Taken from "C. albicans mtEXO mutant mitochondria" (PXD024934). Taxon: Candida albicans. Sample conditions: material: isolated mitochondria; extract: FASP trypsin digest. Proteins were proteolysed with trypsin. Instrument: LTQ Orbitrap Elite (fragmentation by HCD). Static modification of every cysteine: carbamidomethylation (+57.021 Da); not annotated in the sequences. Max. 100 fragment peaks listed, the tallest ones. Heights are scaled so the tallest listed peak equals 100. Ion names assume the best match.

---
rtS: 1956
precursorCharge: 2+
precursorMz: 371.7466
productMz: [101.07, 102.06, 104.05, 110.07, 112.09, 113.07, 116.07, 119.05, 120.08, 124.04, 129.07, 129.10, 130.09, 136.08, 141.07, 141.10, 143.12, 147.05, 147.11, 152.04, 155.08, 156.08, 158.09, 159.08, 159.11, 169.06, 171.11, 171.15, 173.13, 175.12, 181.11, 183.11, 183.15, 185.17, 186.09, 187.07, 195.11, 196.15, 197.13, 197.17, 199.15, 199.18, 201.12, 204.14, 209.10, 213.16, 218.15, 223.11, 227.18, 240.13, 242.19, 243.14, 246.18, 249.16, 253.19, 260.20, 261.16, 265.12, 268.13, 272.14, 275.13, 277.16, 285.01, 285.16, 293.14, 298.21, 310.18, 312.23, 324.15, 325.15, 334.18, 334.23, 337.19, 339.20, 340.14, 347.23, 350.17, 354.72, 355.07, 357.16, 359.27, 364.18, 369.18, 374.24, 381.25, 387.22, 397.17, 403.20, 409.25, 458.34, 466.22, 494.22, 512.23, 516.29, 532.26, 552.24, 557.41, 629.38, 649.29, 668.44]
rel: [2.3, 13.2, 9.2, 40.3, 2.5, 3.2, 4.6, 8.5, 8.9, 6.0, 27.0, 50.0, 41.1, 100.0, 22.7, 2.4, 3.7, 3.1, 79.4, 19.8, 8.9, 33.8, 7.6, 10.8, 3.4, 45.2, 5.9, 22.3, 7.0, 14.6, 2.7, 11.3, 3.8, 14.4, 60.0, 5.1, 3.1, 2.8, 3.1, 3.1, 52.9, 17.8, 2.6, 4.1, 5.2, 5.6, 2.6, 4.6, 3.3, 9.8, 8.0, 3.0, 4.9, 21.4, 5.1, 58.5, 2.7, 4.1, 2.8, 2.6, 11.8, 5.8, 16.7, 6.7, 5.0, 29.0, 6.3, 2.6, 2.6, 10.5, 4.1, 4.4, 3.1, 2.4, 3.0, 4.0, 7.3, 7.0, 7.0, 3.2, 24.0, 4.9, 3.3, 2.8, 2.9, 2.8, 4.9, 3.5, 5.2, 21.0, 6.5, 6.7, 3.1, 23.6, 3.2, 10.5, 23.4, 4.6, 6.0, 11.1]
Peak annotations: 101.07 immonium Q; 129.10 y1-H2O; 130.09 y1-NH3; 147.11 y1; 158.09 a2; 169.06 b2-NH3; 186.09 b2; 242.19 y2-H2O; 260.20 y2; 268.13 b3-NH3; 285.16 b3; 298.21 internal-VVV; 312.23 internal-VVI; 359.27 y3; 458.34 y4; 557.41 y5; 668.44 y6-NH3
Suggested sequence: GQVVVIK, 0.98
Modified residues: none; Monoisotopic mass: 741.4749 Da; Precursor error: +5.1 ppm; Share of listed intensity explained: 38%; Cleavages seen: 5 of 6; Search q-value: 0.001; Protein match: Ifg3p (IFG3, A0A1D8PMX7); Position in protein: 204-210; Protein's organism: Candida albicans; Measured neutral mass: 741.479 Da; Residues whose order the peaks leave open: G1-Q2
Probable co-eluting peptide: YLGEPGMAHH, charge 3, m/z 371.17; its peaks: 156.08 y1; 277.16 b2; 293.14 y2; 334.18 b3; 364.18 y3; 552.24 y5; 649.29 y6